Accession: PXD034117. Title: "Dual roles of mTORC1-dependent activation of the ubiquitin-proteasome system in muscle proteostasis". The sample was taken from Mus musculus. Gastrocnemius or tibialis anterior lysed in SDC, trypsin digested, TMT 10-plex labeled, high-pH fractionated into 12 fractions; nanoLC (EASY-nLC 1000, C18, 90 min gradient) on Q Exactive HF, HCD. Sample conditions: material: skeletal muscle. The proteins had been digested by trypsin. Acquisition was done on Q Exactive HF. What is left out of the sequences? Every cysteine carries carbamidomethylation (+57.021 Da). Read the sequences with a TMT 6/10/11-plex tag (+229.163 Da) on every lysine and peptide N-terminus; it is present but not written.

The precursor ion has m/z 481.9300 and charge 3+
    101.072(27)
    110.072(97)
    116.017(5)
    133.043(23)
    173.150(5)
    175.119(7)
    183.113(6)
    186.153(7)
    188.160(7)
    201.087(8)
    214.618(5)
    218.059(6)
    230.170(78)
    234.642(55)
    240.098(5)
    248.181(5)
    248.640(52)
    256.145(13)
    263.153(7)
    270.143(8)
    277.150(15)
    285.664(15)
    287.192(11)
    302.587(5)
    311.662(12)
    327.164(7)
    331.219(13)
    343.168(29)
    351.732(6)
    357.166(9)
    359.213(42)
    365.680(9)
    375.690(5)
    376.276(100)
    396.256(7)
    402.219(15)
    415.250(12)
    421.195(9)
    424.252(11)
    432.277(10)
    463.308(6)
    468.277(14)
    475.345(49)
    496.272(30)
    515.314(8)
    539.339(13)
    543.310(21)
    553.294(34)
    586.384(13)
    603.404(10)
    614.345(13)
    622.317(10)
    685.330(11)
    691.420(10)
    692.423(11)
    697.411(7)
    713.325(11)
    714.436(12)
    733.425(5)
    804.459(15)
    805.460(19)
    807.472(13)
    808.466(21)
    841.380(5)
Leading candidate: EHGCQQVK
Confidence in the match: 90%
Could also be: n/a
Calculated mass: 1442.7706 Da
Error: -1.7 ppm
Bonds covered: 7 of 7
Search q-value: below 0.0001
Protein's organism: Mus musculus
Observed mass: 1442.768 Da
Order taken from the database: none
Ions assigned: 101.072 immonium Q | 110.072 immonium H | 133.043 immonium C(cam) | 218.059 internal-GC | 230.170 tag ion | 248.640 b2^2+ | 277.150 b3^2+ | 331.219 a1 | 357.166 b4^2+ | 359.213 b1 | 376.276 y1 | 421.195 b5^2+ | 468.277 a2 | 475.345 y2 | 496.272 b2 | 553.294 b3 | 603.404 y3 | 685.330 a4 | 713.325 b4 | 714.436 y4-NH3 | 841.380 b5